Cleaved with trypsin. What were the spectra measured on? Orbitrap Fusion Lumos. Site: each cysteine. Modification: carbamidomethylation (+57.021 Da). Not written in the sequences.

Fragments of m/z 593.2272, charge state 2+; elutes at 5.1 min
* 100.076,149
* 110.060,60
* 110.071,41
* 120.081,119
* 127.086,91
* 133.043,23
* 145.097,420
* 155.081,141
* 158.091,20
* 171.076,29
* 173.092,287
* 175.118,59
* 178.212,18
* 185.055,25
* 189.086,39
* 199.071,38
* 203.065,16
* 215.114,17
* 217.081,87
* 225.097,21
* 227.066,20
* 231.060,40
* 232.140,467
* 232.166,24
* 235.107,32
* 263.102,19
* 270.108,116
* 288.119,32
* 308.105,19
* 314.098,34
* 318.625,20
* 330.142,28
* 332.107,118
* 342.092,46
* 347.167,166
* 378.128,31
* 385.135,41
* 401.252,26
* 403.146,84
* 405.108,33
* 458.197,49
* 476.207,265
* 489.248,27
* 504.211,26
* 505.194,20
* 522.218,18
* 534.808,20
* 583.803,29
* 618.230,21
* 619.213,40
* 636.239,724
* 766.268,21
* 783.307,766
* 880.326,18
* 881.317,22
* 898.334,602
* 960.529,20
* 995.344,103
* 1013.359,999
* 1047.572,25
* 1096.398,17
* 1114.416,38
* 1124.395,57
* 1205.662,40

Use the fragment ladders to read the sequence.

For precursor m/z 593.2272 and charge 2+: neutral mass 1184.440 Da.

y ions read from the C-terminal end; the starting point is water plus a proton (19.018):
y1 175.118: +156.100 = R
y2 232.140: +57.022 = G
y3 347.167: +115.027 = D
y4 476.207: +129.040 = E
y5 636.239: +160.032 = C(+57.02)
y6 783.307: +147.068 = F
y7 898.334: +115.027 = D
y8 1013.359: +115.025 = D
y9 1114.416: +101.057 = T
Delta (MH+ - last y): 71.03 = A

Reading the b ions from the N-terminus, with a proton (1.007) as the start:
b2 173.092: +172.085 = possibly A + T
b3 288.119: +115.027 = D
b4 403.146: +115.027 = D

It matches ATDDFCEDGR, which is 1184.440 Da by calculation.

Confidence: 99%
Interpreted peaks: 120.081 imm(F), 133.043 imm(C(cam)), 145.097 a2, 155.081 b2-H2O, 158.091 y1-NH3, 173.092 b2, 175.118 y1, 189.086 internal-TD-CO, 199.071 internal-TD-H2O, 203.065 internal-DD-CO, 215.114 y2-NH3, 217.081 internal-TD, 231.060 internal-DD, 232.140 y2, 235.107 internal-DF-CO, 263.102 internal-DF, 270.108 b3-H2O, 288.119 b3, 308.105 internal-FC, 314.098 internal-TDD-H2O, 318.625 y5(2+), 330.142 y3-NH3, 332.107 internal-TDD, 347.167 y3, 378.128 internal-DDF, 385.135 b4-H2O, 403.146 b4, 405.108 internal-CED, 458.197 y4-H2O, 476.207 y4, 618.230 y5-H2O, 619.213 y5-NH3, 636.239 y5, 783.307 y6, 880.326 y7-H2O, 898.334 y7, 995.344 y8-H2O, 1013.359 y8, 1096.398 y9-H2O, 1114.416 y9